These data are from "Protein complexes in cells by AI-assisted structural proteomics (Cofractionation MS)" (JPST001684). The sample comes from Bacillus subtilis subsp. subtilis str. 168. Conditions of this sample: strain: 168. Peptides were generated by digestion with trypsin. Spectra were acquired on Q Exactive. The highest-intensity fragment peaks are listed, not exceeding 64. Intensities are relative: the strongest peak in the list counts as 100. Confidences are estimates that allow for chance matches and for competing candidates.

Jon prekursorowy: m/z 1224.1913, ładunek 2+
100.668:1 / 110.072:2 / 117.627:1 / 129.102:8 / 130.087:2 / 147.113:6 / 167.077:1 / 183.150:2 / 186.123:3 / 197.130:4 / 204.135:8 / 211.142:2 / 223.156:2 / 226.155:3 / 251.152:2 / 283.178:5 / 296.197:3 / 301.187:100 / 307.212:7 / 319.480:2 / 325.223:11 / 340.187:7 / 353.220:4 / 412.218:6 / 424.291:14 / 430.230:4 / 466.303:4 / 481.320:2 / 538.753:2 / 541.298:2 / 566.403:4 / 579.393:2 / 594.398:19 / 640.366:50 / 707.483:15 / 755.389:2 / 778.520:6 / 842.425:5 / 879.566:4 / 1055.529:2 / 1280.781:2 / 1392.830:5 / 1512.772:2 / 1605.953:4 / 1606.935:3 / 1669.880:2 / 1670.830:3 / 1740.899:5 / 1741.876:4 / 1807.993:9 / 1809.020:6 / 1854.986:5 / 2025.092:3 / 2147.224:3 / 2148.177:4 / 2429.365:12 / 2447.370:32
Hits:
#1 KPVVGIIATGTELLNVSDPLEPGK - confident
Elemental formula: C110H187N27O35
Theoretical neutral mass: 2446.3683 Da
Share of listed intensity explained: 85%
Backbone bonds with an ion: 16 of 23
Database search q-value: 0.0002
Source protein: Molybdopterin molybdenumtransferase (moeA, O31703)
Protein positions: 185-208
Protein's organism: Bacillus subtilis
Order not shown by the fragments: K1-P2, G10-L14, N15-V16, P19-L20
Peak labels: 301.187 is y3, 640.366 is y6, 2447.370 is prec, 594.398 is b6, 707.483 is b7, 424.291 is b4, 325.223 is b3, 1807.993 is b18, 129.102 is y1-H2O, 204.135 is y2, 340.187 is PLE internal, 307.212 is b3-H2O, 147.113 is y1, 412.218 is y4-H2O, 778.520 is b8, 1740.899 is y17, 1392.830 is b14, 842.425 is y8, 283.178 is y3-H2O, 466.303 is PVVGI internal, 197.130 is PV internal, 430.230 is y4, 1605.953 is b16, 879.566 is b9, 353.220 is PVVG internal, 566.403 is a6, 296.197 is PVV internal, 186.123 is y2-H2O, 226.155 is b2, 130.087 is y1-NH3, 1669.880 is y16, 481.320 is b5, 183.150 is PL-CO internal, 755.389 is y7, 211.142 is PL internal, 1055.529 is y10